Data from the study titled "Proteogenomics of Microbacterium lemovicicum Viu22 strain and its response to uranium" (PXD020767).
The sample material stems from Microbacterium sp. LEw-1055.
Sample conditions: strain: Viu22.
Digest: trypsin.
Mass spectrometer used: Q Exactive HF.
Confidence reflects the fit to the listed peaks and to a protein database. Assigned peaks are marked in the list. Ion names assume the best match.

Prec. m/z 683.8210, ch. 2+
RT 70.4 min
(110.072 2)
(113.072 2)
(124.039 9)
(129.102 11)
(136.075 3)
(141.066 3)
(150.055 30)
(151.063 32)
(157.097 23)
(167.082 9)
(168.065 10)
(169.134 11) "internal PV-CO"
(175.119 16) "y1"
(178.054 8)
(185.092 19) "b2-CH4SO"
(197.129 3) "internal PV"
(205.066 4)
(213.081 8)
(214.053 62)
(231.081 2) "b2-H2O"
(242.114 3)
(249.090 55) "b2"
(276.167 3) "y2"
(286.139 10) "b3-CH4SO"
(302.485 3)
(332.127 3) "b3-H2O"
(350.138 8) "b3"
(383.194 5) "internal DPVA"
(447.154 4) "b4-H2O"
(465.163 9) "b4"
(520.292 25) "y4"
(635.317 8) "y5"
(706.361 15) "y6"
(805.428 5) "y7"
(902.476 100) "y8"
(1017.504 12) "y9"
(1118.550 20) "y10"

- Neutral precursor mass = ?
  1365.627 Da [(m/z − 1.00728) × 2].

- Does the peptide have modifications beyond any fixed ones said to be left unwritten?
  Yes. To report: oxidation on M2.

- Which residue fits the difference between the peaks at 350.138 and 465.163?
  The two peaks differ by 115.025; this matches aspartate (D), residue mass 115.027.

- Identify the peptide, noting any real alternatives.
  TM(+15.99)TDPVADMLTR
Confidence: 99%